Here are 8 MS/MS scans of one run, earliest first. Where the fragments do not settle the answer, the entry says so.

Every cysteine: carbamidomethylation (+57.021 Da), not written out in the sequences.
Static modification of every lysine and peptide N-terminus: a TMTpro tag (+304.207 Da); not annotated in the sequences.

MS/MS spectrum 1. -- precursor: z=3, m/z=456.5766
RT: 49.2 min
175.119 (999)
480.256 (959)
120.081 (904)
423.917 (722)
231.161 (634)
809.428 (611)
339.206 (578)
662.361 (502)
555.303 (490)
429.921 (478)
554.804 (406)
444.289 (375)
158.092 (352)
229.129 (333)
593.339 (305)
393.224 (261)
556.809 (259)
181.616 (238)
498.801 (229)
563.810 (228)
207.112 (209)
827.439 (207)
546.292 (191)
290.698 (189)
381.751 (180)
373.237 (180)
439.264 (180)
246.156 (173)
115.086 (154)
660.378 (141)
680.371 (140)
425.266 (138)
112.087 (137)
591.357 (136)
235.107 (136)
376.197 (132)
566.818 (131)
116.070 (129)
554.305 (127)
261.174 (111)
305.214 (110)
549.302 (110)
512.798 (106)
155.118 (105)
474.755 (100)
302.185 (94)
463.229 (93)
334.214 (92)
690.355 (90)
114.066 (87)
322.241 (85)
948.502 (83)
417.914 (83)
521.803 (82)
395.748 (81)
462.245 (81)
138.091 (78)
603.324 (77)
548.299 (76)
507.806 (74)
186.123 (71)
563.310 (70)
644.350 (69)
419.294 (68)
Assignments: 175.119 = y(1)+, 480.256 = y(4)+, 120.081 = imm. F, 423.917 = precursor-H3PO4+++, 231.161 = b(1)++, 809.428 = y(7)-H3PO4+, 339.206 = b(3)-H3PO4++, 662.361 = y(6)-H3PO4+, 158.092 = y(1)-NH3+, 229.129 = y(2)-NH3+, 593.339 = y(5)+, 393.224 = y(3)+, 207.112 = internal SF-CO, 439.264 = b(5)-H3PO4++, 246.156 = y(2)+, 112.087 = imm. R-NH3, 591.357 = b(2)-NH3+, 235.107 = internal SF, 376.197 = y(3)-NH3+, 305.214 = intact tag, 512.798 = b(6)-H3PO4++, 463.229 = y(4)-NH3+, 395.748 = b(4)-H3PO4++, 462.245 = y(4)-H2O+
Ranking:
- RFS(+79.97)ISFAR [near certain]
Calculated monoisotopic mass: 1366.7083 Da
Explained intensity: 58%
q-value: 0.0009

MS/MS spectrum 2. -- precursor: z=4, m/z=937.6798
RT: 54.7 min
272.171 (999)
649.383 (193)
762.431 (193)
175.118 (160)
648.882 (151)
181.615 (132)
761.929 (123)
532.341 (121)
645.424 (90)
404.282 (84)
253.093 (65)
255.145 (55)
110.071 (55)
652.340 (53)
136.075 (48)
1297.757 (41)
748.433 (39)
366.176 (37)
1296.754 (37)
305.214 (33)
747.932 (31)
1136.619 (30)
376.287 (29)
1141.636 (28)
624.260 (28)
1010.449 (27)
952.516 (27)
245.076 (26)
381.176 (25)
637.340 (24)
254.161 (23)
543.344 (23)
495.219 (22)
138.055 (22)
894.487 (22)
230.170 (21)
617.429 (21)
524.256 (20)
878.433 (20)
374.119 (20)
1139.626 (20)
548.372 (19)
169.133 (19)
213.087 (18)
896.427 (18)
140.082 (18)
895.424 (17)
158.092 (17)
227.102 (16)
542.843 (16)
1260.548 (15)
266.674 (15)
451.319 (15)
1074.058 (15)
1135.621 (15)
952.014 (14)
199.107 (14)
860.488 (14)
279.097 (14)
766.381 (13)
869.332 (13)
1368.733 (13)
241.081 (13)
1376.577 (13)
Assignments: 272.171 = y(2)+, 649.383 = b(9)++ isotope, 762.431 = b(11)++ isotope, 175.118 = y(1)+, 648.882 = b(9)++, 761.929 = b(11)++, 532.341 = b(2)+, 645.424 = b(3)+, 404.282 = b(1)+, 253.093 = internal HD, 255.145 = y(2)-NH3+, 110.071 = imm. H, 652.340 = internal PVSRPD, 136.075 = imm. Y, 1297.757 = b(9)+ isotope, 366.176 = internal IHD, 1296.754 = b(9)+, 305.214 = intact tag, 376.287 = a(1)+, 1010.449 = y(8)+, 952.516 = b(15)-H3PO4++ isotope, 245.076 = internal ED, 637.340 = y(5)+, 254.161 = y(2)-H2O+, 495.219 = internal EIHD, 617.429 = a(3)+, 524.256 = y(4)+, 374.119 = internal EED, 213.087 = internal PD, 896.427 = y(7)+ isotope, 895.424 = y(7)+, 158.092 = y(1)-NH3+, 227.102 = internal PE, 542.843 = b(7)++, 1260.548 = y(10)+, 952.014 = b(15)-H3PO4++, 199.107 = internal PE-CO, 279.097 = internal YD, 766.381 = y(6)+
Ranking:
- VQIPVSRPDPEPVS(+79.97)DNEEDSYDEEIHDPR [near certain]
Calculated monoisotopic mass: 3746.6910 Da
Explained intensity: 83%
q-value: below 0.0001

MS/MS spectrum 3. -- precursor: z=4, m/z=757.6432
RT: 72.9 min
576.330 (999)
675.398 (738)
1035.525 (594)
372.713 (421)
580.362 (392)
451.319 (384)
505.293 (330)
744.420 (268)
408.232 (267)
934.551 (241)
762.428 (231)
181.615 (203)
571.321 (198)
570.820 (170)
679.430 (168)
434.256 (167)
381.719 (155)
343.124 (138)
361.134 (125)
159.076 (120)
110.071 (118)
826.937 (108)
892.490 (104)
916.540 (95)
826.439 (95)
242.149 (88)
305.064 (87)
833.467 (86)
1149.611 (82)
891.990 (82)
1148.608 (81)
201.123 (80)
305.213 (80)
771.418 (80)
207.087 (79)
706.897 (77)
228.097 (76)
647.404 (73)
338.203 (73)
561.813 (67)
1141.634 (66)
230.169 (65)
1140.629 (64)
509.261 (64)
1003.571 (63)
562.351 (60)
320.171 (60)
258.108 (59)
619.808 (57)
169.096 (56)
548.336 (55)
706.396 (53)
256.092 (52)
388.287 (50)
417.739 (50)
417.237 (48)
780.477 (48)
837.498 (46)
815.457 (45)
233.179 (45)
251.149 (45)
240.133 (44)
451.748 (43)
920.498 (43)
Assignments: 576.330 = b(3)+, 675.398 = b(4)+, 1035.525 = b(8)+, 580.362 = y(2)+, 451.319 = y(1)+, 505.293 = b(2)+, 744.420 = b(5)-H2O+, 934.551 = y(6)+, 762.428 = b(5)+, 571.321 = y(8)-H3PO4++ isotope, 570.820 = y(8)-H3PO4++, 679.430 = y(3)+, 434.256 = b(1)+, 361.134 = internal SASD, 159.076 = internal SA, 110.071 = imm. H, 916.540 = y(6)-H2O+, 242.149 = internal LQ, 305.064 = internal HS(+79.97), 833.467 = b(6)+, 1149.611 = b(9)+ isotope, 1148.608 = b(9)+, 201.123 = internal TV, 305.213 = intact tag, 706.897 = y(11)-H3PO4++ isotope, 647.404 = a(4)+, 1141.634 = y(8)-H3PO4+ isotope, 1140.629 = y(8)-H3PO4+, 1003.571 = y(7)-H3PO4+, 562.351 = y(2)-H2O+, 258.108 = internal QE, 619.808 = y(8)++, 548.336 = a(3)+, 706.396 = y(11)-H3PO4++, 780.477 = y(4)+, 837.498 = y(5)+, 815.457 = b(6)-H2O+, 251.149 = internal IH, 920.498 = b(7)+
Ranking:
- EAAVSASDILQESAIHS(+79.97)PGTVEK [near certain]
Calculated monoisotopic mass: 3026.5459 Da
Explained intensity: 73%
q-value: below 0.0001

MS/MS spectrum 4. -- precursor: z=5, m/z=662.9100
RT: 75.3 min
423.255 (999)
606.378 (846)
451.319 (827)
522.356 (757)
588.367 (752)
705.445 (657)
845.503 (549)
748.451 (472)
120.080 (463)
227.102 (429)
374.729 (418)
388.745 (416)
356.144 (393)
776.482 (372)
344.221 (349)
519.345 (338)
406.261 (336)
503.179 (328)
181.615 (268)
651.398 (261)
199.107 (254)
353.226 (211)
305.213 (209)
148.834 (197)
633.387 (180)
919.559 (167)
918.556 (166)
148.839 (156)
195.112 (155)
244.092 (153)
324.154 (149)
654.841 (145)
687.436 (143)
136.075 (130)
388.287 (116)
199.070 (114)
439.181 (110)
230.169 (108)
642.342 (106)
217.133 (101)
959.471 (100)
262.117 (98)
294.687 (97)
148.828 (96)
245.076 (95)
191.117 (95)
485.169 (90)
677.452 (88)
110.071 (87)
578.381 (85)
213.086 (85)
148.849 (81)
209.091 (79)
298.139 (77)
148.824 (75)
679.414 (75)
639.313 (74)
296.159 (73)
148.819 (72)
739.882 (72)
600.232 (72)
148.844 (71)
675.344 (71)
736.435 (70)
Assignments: 423.255 = y(5)++, 606.378 = b(3)+, 451.319 = y(1)+, 522.356 = y(2)+, 588.367 = b(3)-H2O+, 705.445 = b(4)+, 845.503 = y(5)+, 748.451 = y(4)+, 120.080 = imm. F, 227.102 = internal EP, 374.729 = y(4)++, 356.144 = internal EPE, 776.482 = b(5)+, 519.345 = b(2)+, 406.261 = b(1)+, 503.179 = internal PEEM(+15.99), 651.398 = y(3)+, 199.107 = internal EP-CO, 305.213 = intact tag, 633.387 = y(3)-H2O+, 919.559 = b(7)+ isotope, 918.556 = b(7)+, 195.112 = internal PP, 244.092 = internal NE, 324.154 = internal PPE, 687.436 = b(4)-H2O+, 262.117 = internal FN, 245.076 = internal ED, 677.452 = a(4)+, 578.381 = a(3)+, 209.091 = internal EP-H2O, 298.139 = internal PEA, 600.232 = internal PEEM(+15.99)P
Ranking:
- TLSVAAAFNEDEDS(+79.97)EPEEM(+15.99)PPEAK [very likely]
Calculated monoisotopic mass: 3309.5133 Da
Explained intensity: 74%
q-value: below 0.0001

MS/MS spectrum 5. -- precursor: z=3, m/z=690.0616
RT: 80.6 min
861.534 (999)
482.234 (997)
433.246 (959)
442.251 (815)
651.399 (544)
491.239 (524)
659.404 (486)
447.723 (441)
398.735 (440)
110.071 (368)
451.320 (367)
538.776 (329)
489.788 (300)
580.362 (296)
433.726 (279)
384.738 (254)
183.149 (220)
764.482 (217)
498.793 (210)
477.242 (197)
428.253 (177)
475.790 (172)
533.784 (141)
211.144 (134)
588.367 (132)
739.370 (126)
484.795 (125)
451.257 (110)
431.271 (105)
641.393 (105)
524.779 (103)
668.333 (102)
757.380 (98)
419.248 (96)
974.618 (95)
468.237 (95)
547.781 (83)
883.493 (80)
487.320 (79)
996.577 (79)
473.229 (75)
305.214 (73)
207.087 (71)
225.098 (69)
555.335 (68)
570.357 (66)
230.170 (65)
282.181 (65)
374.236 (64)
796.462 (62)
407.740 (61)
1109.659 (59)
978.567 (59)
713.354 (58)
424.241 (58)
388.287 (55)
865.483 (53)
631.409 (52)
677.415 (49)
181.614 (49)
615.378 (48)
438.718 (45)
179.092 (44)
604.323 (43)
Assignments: 861.534 = y(5)+, 482.234 = b(6)-H2O++, 442.251 = b(6)-H3PO4++, 651.399 = y(3)+, 491.239 = b(6)++, 659.404 = b(4)-H3PO4+, 447.723 = b(5)++, 398.735 = b(5)-H3PO4++, 110.071 = imm. H, 451.320 = y(1)+, 538.776 = b(7)-H2O++, 580.362 = y(2)+, 183.149 = internal LP-CO, 764.482 = y(4)+, 498.793 = b(7)-H3PO4++, 211.144 = internal LP, 588.367 = b(3)-H3PO4+, 739.370 = b(4)-H2O+, 431.271 = y(5)++, 668.333 = b(3)-H2O+, 757.380 = b(4)+, 974.618 = y(6)+, 547.781 = b(7)++, 883.493 = b(6)-H3PO4+, 487.320 = b(2)-H3PO4+, 996.577 = b(7)-H3PO4+, 305.214 = intact tag, 207.087 = internal HS-H2O, 225.098 = internal HS, 555.335 = b(8)-H3PO4++, 282.181 = internal PLA, 374.236 = y(4)-NH3++, 796.462 = b(5)-H3PO4+, 1109.659 = b(8)-H3PO4+, 438.718 = b(5)-H2O++, 604.323 = b(8)++
Ranking:
- S(+79.97)LTAHSLLPLAEK [near certain]
Calculated monoisotopic mass: 2067.1626 Da
Explained intensity: 70%

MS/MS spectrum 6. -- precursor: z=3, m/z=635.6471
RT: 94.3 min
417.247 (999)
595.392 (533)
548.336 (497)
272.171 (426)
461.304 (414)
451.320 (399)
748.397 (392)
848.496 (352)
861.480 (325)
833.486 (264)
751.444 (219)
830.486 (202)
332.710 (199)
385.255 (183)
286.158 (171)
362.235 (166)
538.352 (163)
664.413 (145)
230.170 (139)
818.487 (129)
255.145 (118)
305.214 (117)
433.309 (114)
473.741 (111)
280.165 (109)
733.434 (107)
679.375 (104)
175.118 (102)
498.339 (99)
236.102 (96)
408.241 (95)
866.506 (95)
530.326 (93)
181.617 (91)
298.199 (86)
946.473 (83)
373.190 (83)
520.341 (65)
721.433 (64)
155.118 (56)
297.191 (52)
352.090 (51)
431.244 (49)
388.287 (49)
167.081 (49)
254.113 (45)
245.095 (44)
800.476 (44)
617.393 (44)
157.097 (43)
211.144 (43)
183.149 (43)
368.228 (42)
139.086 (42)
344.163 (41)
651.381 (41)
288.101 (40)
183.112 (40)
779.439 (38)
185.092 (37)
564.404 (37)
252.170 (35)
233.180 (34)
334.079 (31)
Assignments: 595.392 = y(5)+, 548.336 = b(3)+, 272.171 = y(2)+, 461.304 = b(2)+, 748.397 = b(5)-H3PO4+, 848.496 = y(8)-H3PO4+, 861.480 = b(6)-H3PO4+, 751.444 = y(7)-H3PO4+, 332.710 = y(6)-H3PO4++, 385.255 = y(3)+, 362.235 = b(1)+, 664.413 = y(6)-H3PO4+, 255.145 = y(2)-NH3+, 305.214 = intact tag, 433.309 = a(2)+, 473.741 = y(8)++, 679.375 = b(4)+, 175.118 = y(1)+, 498.339 = y(4)+, 530.326 = b(3)-H2O+, 298.199 = y(5)++, 946.473 = y(8)+, 520.341 = a(3)+, 352.090 = internal PSS(+79.97), 167.081 = internal PS-H2O, 157.097 = internal PS-CO, 211.144 = internal LP, 183.149 = internal LP-CO, 368.228 = y(3)-NH3+, 651.381 = a(4)+, 185.092 = internal PS, 334.079 = internal PSS(+79.97)-H2O
Ranking:
- GVSMS(+79.97)LPSS(+79.97)PLLPR [near certain]
Calculated monoisotopic mass: 1903.9204 Da
Explained intensity: 58%

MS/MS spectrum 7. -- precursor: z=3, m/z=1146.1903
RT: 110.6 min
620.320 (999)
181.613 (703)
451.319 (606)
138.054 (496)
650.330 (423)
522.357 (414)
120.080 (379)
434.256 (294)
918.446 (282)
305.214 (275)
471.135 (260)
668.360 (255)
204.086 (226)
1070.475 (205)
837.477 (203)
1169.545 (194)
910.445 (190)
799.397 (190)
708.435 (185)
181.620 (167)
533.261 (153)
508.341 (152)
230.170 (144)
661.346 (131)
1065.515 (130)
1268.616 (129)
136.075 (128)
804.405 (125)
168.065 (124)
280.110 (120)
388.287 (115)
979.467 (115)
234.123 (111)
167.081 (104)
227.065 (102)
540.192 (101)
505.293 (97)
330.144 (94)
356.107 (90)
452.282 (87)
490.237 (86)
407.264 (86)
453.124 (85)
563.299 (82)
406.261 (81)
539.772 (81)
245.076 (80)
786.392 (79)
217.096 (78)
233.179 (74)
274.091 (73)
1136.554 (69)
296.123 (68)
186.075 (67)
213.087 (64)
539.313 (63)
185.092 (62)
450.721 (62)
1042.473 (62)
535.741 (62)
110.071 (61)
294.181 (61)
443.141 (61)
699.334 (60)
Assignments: 620.320 = b(3)+, 451.319 = y(1)+, 522.357 = y(2)+, 120.080 = imm. F, 434.256 = b(1)+, 918.446 = b(6)+, 305.214 = intact tag, 837.477 = y(4)+, 708.435 = y(3)+, 1065.515 = b(7)+, 136.075 = imm. Y, 804.405 = b(5)+, 505.293 = b(2)+, 406.261 = a(1)+, 786.392 = b(5)-H2O+, 1136.554 = b(8)+
Ranking:
- EADPSNFANFSAYPS(+79.97)EEDMIEWAK [long shot]
- EADPSNFANFS(+79.97)AYPSEEDMIEWAK [long shot]
- EADPSNFANFSAY(+79.97)PSEEDMIEWAK [long shot]
Positional isomers that this scan does not fully resolve.

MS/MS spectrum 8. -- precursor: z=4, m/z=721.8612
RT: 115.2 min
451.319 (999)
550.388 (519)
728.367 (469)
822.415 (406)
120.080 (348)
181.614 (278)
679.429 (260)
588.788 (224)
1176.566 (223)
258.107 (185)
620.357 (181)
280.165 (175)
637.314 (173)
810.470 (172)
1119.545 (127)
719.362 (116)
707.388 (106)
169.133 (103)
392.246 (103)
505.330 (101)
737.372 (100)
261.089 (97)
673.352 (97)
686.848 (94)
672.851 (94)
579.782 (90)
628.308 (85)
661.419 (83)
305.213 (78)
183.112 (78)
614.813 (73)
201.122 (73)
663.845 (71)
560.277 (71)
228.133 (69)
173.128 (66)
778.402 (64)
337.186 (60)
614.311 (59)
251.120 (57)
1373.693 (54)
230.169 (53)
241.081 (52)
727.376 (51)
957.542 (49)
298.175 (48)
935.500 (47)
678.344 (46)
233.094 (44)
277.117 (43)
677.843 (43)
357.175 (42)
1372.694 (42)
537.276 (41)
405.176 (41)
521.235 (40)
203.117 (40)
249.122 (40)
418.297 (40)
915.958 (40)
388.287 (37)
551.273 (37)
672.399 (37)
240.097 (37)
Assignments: 451.319 = y(1)+, 550.388 = y(2)+, 822.415 = b(5)+, 120.080 = imm. F, 679.429 = y(3)+, 1176.566 = b(9)-H3PO4+, 258.107 = internal QE, 620.357 = b(3)+, 280.165 = internal PVT-H2O, 810.470 = y(4)+, 1119.545 = b(8)-H3PO4+, 707.388 = b(4)+, 392.246 = b(1)+, 505.330 = b(2)+, 261.089 = internal ME, 661.419 = y(3)-H2O+, 305.213 = intact tag, 183.112 = internal VT-H2O, 201.122 = internal VT, 228.133 = internal VQ, 173.128 = internal VT-CO, 1373.693 = b(11)-H3PO4+ isotope, 957.542 = y(5)+, 298.175 = internal PVT, 935.500 = b(6)+, 233.094 = internal ME-CO, 277.117 = internal EF, 357.175 = internal VQE, 1372.694 = b(11)-H3PO4+, 405.176 = internal QEF, 249.122 = internal EF-CO, 240.097 = internal QE-H2O
Ranking:
- SLDSDLS(+79.97)DGPVTVQEFMEVK [near certain]
Calculated monoisotopic mass: 2883.4110 Da
Explained intensity: 63%
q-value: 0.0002

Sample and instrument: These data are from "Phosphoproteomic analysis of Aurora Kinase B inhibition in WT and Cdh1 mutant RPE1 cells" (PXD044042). The sample was taken from Homo sapiens. The study asks how inhibition of Aurora kinase B with barasertib changes protein phosphorylation in wild-type and Cdh1 mutant RPE1 cells. Conditions were multiplexed with TMT16 labelling, and phosphopeptides were enriched and analysed; both runs hold the pooled labelled mix. Experimental condition: strain: RPE1; material: cells; tmt mix: wild type and Cdh1 mutant, barasertib and untreated. Digest: trypsin. Mass spectrometer: Orbitrap Eclipse. Fragmentation method: HCD.